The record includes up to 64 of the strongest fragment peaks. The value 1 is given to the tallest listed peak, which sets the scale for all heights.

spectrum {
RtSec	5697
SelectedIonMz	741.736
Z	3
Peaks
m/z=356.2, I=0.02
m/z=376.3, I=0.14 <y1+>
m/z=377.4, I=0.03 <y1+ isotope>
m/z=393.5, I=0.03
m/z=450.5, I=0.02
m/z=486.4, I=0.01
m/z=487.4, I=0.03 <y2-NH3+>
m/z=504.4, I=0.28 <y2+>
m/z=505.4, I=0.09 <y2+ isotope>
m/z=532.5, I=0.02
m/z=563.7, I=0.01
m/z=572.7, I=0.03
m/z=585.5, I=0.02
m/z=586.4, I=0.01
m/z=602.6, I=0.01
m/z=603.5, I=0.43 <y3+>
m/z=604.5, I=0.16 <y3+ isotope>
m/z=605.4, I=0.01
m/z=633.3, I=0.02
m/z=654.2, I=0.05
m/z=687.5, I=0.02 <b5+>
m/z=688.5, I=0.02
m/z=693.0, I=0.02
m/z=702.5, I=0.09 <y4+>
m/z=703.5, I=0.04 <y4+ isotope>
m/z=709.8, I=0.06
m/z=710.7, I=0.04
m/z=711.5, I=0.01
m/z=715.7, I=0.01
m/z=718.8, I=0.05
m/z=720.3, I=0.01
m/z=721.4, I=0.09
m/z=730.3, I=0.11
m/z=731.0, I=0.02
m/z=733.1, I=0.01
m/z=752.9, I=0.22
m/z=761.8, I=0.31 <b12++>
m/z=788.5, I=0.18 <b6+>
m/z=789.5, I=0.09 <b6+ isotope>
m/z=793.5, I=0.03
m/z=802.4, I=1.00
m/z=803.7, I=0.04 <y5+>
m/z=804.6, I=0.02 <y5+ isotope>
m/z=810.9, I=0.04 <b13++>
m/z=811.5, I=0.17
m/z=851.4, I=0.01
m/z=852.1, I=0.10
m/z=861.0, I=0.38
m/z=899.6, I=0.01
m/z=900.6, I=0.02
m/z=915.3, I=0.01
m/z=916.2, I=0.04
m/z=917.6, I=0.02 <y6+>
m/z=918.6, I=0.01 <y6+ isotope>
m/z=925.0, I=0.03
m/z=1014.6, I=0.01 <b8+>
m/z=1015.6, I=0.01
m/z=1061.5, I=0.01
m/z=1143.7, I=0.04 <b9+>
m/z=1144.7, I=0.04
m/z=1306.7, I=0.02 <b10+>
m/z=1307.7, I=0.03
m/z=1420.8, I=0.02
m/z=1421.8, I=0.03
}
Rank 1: [TMT6plex]-ELGSATPEEYNTVVQK[TMT6plex] (firm, 99%)
Intensity explained: 42%
Source protein: Serine/threonine-protein kinase ATR (ATR, Q13535)
Measured neutral mass: 2222.186 Da

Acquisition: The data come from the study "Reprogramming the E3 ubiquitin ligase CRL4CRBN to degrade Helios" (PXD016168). Organism of origin: Homo sapiens. Sample details: run type: fraction series; strain: Jurkat; material: cells; health: T-cell acute lymphoblastic leukemia cell line; time: 4 hours; tmt channels: vehicle (DMSO) x3, ALV1 1 µM, ALV2 1 µM; fraction: 17. Enzyme: trypsin. These are CID spectra acquired on Orbitrap Fusion Lumos. The fragment scans are low resolution (about ±0.5 m/z).